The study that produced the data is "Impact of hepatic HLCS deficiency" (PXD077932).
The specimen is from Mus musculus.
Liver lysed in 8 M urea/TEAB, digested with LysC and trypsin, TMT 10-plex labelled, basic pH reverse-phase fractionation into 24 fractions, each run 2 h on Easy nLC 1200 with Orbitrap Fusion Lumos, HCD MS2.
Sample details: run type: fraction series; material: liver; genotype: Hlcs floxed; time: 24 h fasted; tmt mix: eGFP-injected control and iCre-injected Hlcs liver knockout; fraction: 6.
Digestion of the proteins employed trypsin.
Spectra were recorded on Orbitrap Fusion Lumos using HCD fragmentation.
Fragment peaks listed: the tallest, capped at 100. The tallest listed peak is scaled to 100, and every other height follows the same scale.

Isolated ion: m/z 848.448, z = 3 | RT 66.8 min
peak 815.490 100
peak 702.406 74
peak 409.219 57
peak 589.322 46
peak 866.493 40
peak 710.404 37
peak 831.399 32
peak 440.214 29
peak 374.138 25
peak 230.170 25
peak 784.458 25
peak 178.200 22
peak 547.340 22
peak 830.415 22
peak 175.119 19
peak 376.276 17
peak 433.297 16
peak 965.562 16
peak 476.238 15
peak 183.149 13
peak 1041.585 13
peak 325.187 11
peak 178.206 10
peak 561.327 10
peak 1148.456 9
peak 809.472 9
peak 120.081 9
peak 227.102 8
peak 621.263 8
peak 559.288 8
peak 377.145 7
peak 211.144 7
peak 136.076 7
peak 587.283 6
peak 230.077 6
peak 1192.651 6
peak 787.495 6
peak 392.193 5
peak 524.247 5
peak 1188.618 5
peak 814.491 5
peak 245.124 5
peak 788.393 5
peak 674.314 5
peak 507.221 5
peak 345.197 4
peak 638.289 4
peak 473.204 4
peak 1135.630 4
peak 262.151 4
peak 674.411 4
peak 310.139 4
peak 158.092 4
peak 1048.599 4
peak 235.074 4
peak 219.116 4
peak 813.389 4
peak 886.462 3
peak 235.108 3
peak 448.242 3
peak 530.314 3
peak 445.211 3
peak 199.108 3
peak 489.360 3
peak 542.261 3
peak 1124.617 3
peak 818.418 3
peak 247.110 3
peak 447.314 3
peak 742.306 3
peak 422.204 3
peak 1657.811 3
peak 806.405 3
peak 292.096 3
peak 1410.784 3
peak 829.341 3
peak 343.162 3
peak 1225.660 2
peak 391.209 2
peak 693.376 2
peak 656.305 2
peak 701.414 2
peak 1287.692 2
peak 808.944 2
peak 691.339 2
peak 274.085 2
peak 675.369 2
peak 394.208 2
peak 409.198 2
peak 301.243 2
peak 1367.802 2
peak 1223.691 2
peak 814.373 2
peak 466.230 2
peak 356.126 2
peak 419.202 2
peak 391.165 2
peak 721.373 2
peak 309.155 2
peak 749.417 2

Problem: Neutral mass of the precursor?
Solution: 2542.322 Da, i.e. (m/z − 1.00728) × 3.

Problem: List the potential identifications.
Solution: [TMT6plex]-DMIILPEM[Oxidation]VGSM[Oxidation]VGVYNGK[TMT6plex]
Estimated probability: 0.99

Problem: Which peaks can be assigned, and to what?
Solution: b5 at 815.49, b4 at 702.41, b3 at 589.32, y6 at 866.49, y4 at 710.40, PEM[Oxidation] internal at 374.14, tag ion at 230.17, y3 at 547.34, y1 at 376.28, y2 at 433.30, y7 at 965.56, b2 at 476.24, LP-CO internal at 183.15, b7 at 1041.59, a3 at 561.33, y5 at 809.47, PE internal at 227.10, LP internal at 211.14, immonium Y at 136.08, y10-CH4SO at 1192.65, a5 at 787.50, b8 at 1188.62, b1 at 345.20, PEM[Oxidation]V internal at 473.20, y9-CH4SO at 1135.63, a4 at 674.41, y8-CH4SO at 1048.60, SM[Oxidation] internal at 235.07, M[Oxidation]V-CO internal at 219.12, a2 at 448.24, y3-NH3 at 530.31, PE-CO internal at 199.11, b8-CH4SO at 1124.62, M[Oxidation]V internal at 247.11, GSM[Oxidation] internal at 292.10, y4-NH3 at 693.38, b9 at 1287.69, GSM[Oxidation]-H2O internal at 274.09, b9-CH4SO at 1223.69, PEM[Oxidation]-H2O internal at 356.13, M[Oxidation]VGS internal at 391.17